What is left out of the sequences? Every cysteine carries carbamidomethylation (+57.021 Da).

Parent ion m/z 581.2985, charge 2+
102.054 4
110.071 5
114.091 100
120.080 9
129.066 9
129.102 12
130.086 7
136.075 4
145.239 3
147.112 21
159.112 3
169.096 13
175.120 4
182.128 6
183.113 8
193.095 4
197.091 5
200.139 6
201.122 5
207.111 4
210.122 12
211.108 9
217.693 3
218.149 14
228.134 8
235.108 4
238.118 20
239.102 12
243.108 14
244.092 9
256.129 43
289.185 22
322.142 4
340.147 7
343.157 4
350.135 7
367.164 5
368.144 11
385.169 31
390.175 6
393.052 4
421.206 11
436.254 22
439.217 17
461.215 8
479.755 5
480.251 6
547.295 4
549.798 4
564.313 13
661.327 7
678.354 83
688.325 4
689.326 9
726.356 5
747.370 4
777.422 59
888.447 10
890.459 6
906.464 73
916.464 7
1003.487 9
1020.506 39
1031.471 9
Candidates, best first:
#1 (ac)-VNEVNQFAAK (very strong, 99%)
Theoretical neutral mass: 1160.5826 Da
Intensity explained: 76%
Species: Homo sapiens
Order not fixed by the main ion series: none
Assignments:
- y1 +K, 147.112
- y2 +A, 218.149
- y3 +A, 289.185
- y4 +F, 436.254
- y5 +Q, 564.313
- y6 +N, 678.354
- y7 +V, 777.422
- y8 +E, 906.464
- y9 +N, 1020.506
- b2 +(ac)-VN, 256.129
- b3 +E, 385.169
- y1-18, 129.102
- y1-17, 130.086
- y2-18, 200.139
- y2-17, 201.122
- y6-17, 661.327
- y8-18, 888.447
- y9-17, 1003.487
- b2-18, 238.118
- b2-17, 239.102
- b3-17, 368.144
- a1, 114.091
- a2, 228.134
- internal NQ, 243.108
- internal NE, 244.092
- internal NEV, 343.157
- internal NQF, 390.175
- internal NQFA, 461.215
- imm. E, 102.054
- imm. F, 120.080

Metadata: The sample is from Homo sapiens. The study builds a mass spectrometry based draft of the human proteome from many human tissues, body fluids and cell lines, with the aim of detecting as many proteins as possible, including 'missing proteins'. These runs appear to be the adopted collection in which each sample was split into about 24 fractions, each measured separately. The proteins underwent trypsin digestion. Fragmentation method: HCD.